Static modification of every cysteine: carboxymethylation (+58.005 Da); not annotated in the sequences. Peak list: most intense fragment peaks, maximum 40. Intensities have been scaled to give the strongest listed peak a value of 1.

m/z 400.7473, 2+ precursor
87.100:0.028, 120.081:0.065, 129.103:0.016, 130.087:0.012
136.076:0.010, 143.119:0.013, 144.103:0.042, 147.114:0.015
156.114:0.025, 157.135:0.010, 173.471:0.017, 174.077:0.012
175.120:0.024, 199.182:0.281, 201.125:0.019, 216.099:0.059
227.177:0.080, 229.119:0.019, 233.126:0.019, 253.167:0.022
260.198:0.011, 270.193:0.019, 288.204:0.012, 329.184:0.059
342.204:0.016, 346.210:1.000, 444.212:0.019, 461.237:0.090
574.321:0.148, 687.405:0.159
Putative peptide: LLLEQGK [uncertain, 40%] / LLDLQAK [outside chance, 20%] / LLVEQAK [outside chance, 15%]
The evidence is split between these peptides.
Observed mass: 799.480 Da
Labelled peaks under the best match:
87.100:0.028 unassigned, 120.081:0.065 unassigned, 129.103:0.016 y1-18, 130.087:0.012 y1-17
136.076:0.010 unassigned, 143.119:0.013 unassigned, 144.103:0.042 unassigned, 147.114:0.015 y1
156.114:0.025 unassigned, 157.135:0.010 unassigned, 173.471:0.017 unassigned, 174.077:0.012 unassigned
175.120:0.024 unassigned, 199.182:0.281 a2, 201.125:0.019 unassigned, 216.099:0.059 unassigned
227.177:0.080 b2, 229.119:0.019 unassigned, 233.126:0.019 unassigned, 253.167:0.022 unassigned
260.198:0.011 unassigned, 270.193:0.019 unassigned, 288.204:0.012 unassigned, 329.184:0.059 unassigned
342.204:0.016 unassigned, 346.210:1.000 unassigned, 444.212:0.019 y4-17, 461.237:0.090 y4
574.321:0.148 y5, 687.405:0.159 y6

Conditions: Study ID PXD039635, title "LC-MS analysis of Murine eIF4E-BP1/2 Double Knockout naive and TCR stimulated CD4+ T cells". The sample material stems from Mus musculus. Sample conditions: material: CD4+ T cells. Peptides were produced with trypsin as the protease. MS/MS acquired on Orbitrap Fusion.